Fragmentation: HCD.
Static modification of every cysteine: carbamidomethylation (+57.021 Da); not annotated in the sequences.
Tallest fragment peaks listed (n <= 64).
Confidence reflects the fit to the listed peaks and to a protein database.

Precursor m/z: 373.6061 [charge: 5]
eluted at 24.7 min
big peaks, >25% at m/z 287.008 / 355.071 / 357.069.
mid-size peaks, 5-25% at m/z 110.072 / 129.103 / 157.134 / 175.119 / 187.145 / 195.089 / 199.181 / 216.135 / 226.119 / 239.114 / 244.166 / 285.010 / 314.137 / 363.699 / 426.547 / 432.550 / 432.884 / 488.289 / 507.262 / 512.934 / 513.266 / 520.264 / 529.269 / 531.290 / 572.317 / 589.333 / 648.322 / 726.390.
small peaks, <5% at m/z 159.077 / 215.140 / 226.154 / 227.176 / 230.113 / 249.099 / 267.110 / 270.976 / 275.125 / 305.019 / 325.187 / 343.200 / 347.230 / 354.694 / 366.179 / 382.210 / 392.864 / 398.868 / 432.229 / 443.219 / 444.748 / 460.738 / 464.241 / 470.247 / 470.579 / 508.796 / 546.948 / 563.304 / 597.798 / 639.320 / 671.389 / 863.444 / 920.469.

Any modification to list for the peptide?
Negative.

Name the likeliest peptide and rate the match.
LLTGAITHHGHHTDVVR
P(correct): 0.99

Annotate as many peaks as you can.
y1: 175.119
y4: 488.289
y5: 589.333
y6: 726.390
y6^2: 363.699
y7: 863.444
y7^2: 432.229
y8: 920.469
y8^2: 460.738
y9^2: 529.269
y10^2: 597.798
y10^3: 398.868
y11^2: 648.322
y11^3: 432.550
y12^3: 470.247
y14^3: 512.934
b2: 227.176
y6-H2O^2: 354.694
y9-H2O^2: 520.264
y11-H2O^2: 639.320
a2: 199.181
internal-TGA: 230.113
internal-LTGA: 343.200
imm H: 110.072
y11^3 iso1: 432.884
y12^3 iso1: 470.579
y14^3 iso1: 513.266

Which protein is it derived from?
Armadillo repeat-containing protein 6 (ARMC6, Q6NXE6), residues 224 to 240.